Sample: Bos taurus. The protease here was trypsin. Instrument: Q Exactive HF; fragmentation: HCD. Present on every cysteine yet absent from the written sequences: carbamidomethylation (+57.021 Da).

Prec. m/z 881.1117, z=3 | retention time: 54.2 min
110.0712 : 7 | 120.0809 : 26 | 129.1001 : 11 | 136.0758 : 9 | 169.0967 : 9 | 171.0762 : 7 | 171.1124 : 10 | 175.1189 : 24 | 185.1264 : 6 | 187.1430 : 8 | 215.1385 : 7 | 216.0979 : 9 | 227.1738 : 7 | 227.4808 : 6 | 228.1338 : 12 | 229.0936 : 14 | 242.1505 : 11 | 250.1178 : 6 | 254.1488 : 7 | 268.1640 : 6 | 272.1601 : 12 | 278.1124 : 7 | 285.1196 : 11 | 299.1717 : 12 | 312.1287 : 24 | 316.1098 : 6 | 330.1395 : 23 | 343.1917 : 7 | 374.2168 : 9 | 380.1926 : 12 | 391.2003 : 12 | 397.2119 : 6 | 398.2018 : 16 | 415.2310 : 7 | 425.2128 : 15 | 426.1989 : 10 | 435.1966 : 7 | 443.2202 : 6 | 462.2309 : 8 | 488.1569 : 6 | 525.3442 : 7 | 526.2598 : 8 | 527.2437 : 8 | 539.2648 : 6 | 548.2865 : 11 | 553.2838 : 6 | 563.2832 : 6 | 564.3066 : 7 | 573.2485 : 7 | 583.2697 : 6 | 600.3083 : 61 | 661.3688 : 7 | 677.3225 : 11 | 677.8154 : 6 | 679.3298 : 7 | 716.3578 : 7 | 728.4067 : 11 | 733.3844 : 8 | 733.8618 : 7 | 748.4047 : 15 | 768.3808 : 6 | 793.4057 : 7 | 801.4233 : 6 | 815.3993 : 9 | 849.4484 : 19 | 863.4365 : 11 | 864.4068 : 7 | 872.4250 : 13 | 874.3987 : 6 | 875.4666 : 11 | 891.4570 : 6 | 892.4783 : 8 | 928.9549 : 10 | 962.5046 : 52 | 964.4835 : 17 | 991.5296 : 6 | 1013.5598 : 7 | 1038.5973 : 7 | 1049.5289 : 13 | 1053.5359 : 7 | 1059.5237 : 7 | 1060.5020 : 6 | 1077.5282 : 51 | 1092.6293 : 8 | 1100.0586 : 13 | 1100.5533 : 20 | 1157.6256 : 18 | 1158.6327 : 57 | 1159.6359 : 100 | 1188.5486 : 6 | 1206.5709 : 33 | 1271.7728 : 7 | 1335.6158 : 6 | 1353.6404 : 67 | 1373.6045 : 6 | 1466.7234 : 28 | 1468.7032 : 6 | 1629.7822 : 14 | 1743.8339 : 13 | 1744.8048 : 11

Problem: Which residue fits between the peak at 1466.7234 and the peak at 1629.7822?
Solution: The residue matching the gap of 163.0588 is tyrosine (Y), residue mass 163.0633.

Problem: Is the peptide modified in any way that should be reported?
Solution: Yes, deamidation on N16.

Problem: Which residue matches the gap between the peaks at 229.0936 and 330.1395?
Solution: The difference is 101.0459, which corresponds to threonine (T), residue mass 101.0477.

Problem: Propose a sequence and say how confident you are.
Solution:
#1 GGNTLTGLALNYIFEN[Deamidated]SFKPEAGAR | 99%

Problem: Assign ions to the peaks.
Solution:
  1353.6404 y12
  600.3083 y6
  962.5046 y9
  1077.5282 y10
  1206.5709 y11
  1466.7234 y13
  120.0809 immonium F
  312.1287 b4-H2O
  175.1189 y1
  330.1395 b4
  1100.5533 y20 2+ isotope
  964.4835 y17 2+
  425.2128 b5-H2O
  1629.7822 y14
  229.0936 b3
  872.4250 y15 2+
  1049.5289 y19 2+
  1743.8339 y15
  1100.0586 y20 2+
  272.1601 int LTG
  299.1717 int ALN
  228.1338 int LN
  728.4067 y7
  677.3225 y12 2+
  875.4666 y8
  242.1505 int GLA
  426.1989 b5-NH3
  928.9549 y16 2+
  171.1124 int GL
  216.0979 int NT
  374.2168 y4
  815.3993 y14 2+
  136.0758 immonium Y
  462.2309 int ALNY
  527.2437 b6-NH3
  187.1430 int TL-CO
  526.2598 b6-H2O
  215.1385 int TL
  278.1124 int NY
  254.1488 int LTG-H2O
  733.8618 y13 2+
  1059.5237 y10-H2O
  415.2310 a5
  1188.5486 y11-H2O
  768.3808 b9-NH3
  1060.5020 y10-NH3
  250.1178 int NY-CO
  443.2202 b5
  1335.6158 y12-H2O
  185.1264 int LA
  539.2648 y10 2+

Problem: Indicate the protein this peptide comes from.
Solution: Collagen alpha-1(XIV) chain (COL14A1, E1BA17), residues 240 to 264.